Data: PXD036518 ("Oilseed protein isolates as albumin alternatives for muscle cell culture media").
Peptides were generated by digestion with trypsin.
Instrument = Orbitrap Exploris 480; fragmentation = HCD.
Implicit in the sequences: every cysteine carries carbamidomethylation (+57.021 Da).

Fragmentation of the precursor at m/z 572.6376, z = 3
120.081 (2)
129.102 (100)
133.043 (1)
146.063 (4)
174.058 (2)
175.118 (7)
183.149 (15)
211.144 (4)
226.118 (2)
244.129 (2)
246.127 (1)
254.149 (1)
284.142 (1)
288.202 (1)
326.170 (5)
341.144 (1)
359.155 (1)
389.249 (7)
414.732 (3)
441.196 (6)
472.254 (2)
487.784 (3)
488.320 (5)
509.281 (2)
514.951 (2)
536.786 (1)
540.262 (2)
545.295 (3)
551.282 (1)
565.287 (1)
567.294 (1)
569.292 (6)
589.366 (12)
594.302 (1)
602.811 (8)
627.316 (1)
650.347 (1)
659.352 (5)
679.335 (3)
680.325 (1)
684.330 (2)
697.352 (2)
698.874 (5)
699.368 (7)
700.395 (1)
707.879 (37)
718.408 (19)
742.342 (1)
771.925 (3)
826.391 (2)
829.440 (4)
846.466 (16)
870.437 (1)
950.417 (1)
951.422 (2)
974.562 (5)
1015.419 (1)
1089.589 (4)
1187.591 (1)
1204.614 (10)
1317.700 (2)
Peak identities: 707.879 y12^2, 718.408 y6, 846.466 y7, 183.149 internal PI-CO, 589.366 y5, 1204.614 y10, 602.811 y10^2, 699.368 y12-NH3^2, 175.118 y1, 389.249 y3, 441.196 internal PIDD, 569.292 internal PIDDK, 698.874 y12-H2O^2, 326.170 internal PID, 974.562 y8, 488.320 y4, 659.352 y11^2, 146.063 a1, 1089.589 y9, 211.144 internal PI, 829.440 y7-NH3, 414.732 y7-H2O^2, 545.295 y9^2, 487.784 y8^2, 771.925 y13^2, 244.129 internal DK, 472.254 y12^3, 514.951 y13^3, 174.058 b1, 697.352 internal PIDDKQ, 1317.700 y11, 594.302 y10-NH3^2, 288.202 y2, 870.437 b7, 627.316 b5, 284.142 b2-H2O, 359.155 internal DDK, 1187.591 y10-NH3, 742.342 b6, 536.786 y9-NH3^2, 700.395 y6-H2O, 650.347 y11-H2O^2
Best match: [Acetyl]-MKPIDDKQETVTIR - secure
Modifications: acetylation on the N-terminus; Theoretical neutral mass: 1714.8924 Da; Precursor mass error: -0.8 ppm; Share of listed intensity explained: 64%; Bonds covered: 13 of 13; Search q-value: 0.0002; Order not shown by the fragments: none